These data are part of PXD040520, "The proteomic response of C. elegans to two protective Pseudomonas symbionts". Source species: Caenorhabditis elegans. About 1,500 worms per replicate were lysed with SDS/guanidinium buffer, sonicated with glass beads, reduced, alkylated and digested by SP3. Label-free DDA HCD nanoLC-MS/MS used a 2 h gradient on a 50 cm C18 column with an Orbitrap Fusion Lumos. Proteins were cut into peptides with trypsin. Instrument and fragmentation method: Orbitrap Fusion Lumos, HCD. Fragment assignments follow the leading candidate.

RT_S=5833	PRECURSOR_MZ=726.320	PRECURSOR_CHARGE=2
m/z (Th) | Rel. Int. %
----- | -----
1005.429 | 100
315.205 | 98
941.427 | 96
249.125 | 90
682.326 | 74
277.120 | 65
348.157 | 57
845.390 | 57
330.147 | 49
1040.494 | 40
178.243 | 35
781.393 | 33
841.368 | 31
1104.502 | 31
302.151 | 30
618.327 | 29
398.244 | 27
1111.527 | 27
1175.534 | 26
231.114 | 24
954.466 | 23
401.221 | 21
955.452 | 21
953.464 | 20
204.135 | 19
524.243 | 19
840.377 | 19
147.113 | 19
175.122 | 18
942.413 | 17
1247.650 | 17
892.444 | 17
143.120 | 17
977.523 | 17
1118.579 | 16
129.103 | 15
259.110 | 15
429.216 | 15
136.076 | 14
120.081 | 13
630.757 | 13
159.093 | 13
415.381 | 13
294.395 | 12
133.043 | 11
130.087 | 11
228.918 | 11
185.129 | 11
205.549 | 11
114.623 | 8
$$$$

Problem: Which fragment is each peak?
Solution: 147.11 is y1 +K, 315.21 is y3 +PA, 682.33 is y6 +GYM[Oxidation], 845.39 is y7 +Y, 1005.43 is y8 +C[Carbamidomethyl], 1104.50 is y9 +V, 1175.53 is y10 +A, 277.12 is b2 +EF, 348.16 is b3 +A, 129.10 is y1-H2O, 130.09 is y1-NH3, 398.24 is y4-CH4SO, 618.33 is y6-CH4SO, 781.39 is y7-CH4SO, 941.43 is y8-CH4SO, 1040.49 is y9-CH4SO, 1111.53 is y10-CH4SO, 259.11 is b2-H2O, 330.15 is b3-H2O, 429.22 is b4-H2O, 249.13 is a2, 120.08 is immonium F, 133.04 is immonium C(cam), 136.08 is immonium Y

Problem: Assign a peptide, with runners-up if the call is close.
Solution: EFAVC[Carbamidomethyl]YGYM[Oxidation]PAK - 0.99